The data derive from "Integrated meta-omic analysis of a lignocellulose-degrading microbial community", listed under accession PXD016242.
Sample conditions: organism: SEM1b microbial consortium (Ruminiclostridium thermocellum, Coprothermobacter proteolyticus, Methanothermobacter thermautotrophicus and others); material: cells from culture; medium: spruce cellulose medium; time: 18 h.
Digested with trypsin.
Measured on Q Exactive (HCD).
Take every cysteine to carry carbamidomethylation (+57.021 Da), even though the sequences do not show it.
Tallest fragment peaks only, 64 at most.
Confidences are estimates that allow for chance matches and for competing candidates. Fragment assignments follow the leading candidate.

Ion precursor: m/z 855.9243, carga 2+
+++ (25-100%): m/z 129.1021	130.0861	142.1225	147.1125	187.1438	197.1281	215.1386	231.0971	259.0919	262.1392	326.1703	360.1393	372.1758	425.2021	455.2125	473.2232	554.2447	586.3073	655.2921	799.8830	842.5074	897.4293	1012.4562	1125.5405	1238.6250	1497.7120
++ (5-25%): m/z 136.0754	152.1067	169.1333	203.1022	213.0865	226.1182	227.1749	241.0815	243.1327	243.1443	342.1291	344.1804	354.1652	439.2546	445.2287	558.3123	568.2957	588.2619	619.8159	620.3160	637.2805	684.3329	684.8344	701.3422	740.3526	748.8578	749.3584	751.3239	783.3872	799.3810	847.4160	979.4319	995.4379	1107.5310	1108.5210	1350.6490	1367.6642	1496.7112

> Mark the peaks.
147.1125	y1 +K
262.1392	y2 +D
425.2021	y3 +Y
554.2447	y4 +E
655.2921	y5 +T
783.3872	y6 +K
897.4293	y7 +N
1012.4562	y8 +D
1125.5405	y9 +L
1238.6250	y10 +L
619.8159	y10^2
1367.6642	y11 +E
684.3329	y11^2
1496.7112	y12 +E
748.8578	y12^2
799.3810	y13^2 +T
215.1386	b2 +LT
344.1804	b3 +E
473.2232	b4 +E
586.3073	b5 +L
129.1021	y1-18
130.0861	y1-17
637.2805	y5-18
995.4379	y8-17
1107.5310	y9-18
1108.5210	y9-17
1350.6490	y11-17
197.1281	b2-18
326.1703	b3-18
455.2125	b4-18
568.2957	b5-18
187.1438	a2
445.2287	a4
558.3123	a5
847.4160	precursor-17^2
203.1022	internal TE-28
213.0865	internal TE-18
227.1749	internal LL
231.0971	internal TE
241.0815	internal EE-18
243.1327	internal EL
243.1443	internal NK
259.0919	internal EE
342.1291	internal TEE-18
354.1652	internal EEL-18
360.1393	internal TEE
372.1758	internal EEL
136.0754	Imm-Y
620.3160	y10^2+i
684.8344	y11^2+i
749.3584	y12^2+i
799.8830	y13^2+i
1497.7120	y12+i

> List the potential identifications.
1. LTEELLDNKTEYDK - secure